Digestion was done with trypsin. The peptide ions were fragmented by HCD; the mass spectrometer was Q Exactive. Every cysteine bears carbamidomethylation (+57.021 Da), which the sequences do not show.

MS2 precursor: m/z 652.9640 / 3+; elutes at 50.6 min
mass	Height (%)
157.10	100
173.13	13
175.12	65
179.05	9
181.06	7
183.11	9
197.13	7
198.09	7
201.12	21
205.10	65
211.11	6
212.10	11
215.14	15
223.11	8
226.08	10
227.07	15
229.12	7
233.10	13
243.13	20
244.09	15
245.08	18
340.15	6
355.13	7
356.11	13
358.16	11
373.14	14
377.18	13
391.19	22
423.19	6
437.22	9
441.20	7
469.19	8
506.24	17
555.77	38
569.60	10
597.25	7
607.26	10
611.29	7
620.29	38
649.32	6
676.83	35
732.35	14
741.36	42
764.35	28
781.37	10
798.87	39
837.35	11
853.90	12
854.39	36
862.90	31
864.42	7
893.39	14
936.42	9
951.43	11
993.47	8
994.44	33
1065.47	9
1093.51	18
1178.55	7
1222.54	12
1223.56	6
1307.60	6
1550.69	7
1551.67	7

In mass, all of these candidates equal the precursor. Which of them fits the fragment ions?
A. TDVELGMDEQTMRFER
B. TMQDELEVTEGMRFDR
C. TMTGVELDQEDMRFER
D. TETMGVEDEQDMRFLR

Answer: B
How many b and y ions does each candidate match? 1 for A, 11 for B, 4 for C and 1 for D.

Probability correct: 99%
Interpreted peaks:
  173.13 internal VT-CO
  175.12 y_1+
  183.11 internal VT-H2O
  201.12 internal VT
  205.10 a_2+
  211.11 internal EV-H2O
  215.14 internal EL-CO
  227.07 internal DE-H2O
  229.12 internal EV
  233.10 b_2+
  243.13 internal EL
  244.09 internal QD
  245.08 internal DE
  340.15 internal DEL-H2O
  355.13 internal QDE-H2O
  358.16 internal DEL
  373.14 internal QDE
  391.19 y_6++
  506.24 y_8++
  555.77 y_9++
  611.29 y_10-H2O++
  620.29 y_10++
  676.83 y_11++
  732.35 y_12-H2O++
  741.36 y_12++
  764.35 y_6-NH3+
  781.37 y_6+
  798.87 y_13++
  853.90 y_14-H2O++
  854.39 y_14-NH3++
  862.90 y_14++
  893.39 y_7-NH3+
  994.44 y_8-NH3+
  1093.51 y_9-NH3+
  1222.54 y_10-NH3+